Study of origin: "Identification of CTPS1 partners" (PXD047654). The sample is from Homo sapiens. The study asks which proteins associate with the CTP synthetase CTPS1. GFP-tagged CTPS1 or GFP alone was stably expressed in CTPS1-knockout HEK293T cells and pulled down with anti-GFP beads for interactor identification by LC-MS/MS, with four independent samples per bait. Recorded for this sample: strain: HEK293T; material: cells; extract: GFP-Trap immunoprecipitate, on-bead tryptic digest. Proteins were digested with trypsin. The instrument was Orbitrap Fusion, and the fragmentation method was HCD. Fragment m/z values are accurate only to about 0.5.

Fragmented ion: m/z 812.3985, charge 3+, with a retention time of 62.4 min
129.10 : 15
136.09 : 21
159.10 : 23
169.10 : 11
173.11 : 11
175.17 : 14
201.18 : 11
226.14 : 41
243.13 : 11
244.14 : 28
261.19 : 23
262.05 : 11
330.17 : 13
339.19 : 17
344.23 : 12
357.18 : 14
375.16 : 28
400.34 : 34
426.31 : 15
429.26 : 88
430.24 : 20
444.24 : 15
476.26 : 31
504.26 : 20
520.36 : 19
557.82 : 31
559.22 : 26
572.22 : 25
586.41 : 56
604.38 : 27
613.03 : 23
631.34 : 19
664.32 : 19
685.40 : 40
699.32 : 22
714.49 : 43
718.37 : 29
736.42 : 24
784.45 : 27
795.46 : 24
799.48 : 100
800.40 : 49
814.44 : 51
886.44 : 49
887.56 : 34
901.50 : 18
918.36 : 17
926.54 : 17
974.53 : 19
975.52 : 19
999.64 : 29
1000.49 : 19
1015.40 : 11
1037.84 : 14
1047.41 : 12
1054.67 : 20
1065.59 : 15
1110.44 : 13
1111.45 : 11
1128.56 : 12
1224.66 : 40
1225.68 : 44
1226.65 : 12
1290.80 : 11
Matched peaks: 129.10: y1-18 | 136.09: Imm-Y | 175.17: b2 | 243.13: y2-18 | 244.14: b3-18 or y2-17 | 261.19: y2 | 357.18: b4-18 | 375.16: b4 | 400.34: y8^2 | 429.26: y4 | 430.24: y4 isotope | 476.26: a5 | 504.26: b5 | 613.03: y12^2 | 631.34: y6 | 685.40: y7-17 | 718.37: b7-18 | 736.42: b7 | 799.48: y8 | 800.40: y8 isotope | 886.44: y9 | 887.56: y9 isotope | 999.64: y10 | 1000.49: y10 isotope | 1110.44: b10 | 1111.45: b10 isotope | 1224.66: y12
Call: SSSLEMTPYNTPQLSPATTPANK
Probability: 99%
Precursor error: +2.1 ppm | Explained intensity: 51% | Cleavages seen: 12 of 22 | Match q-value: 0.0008 | Protein match: GTPase-activating protein and VPS9 domain-containing protein 1 (GAPVD1, Q14C86) | Species: Homo sapiens | Residues whose order the peaks leave open: S3-L4, M6-T7, P8-N10, P12-Q13, P16-A17, P20-A21, N22-K23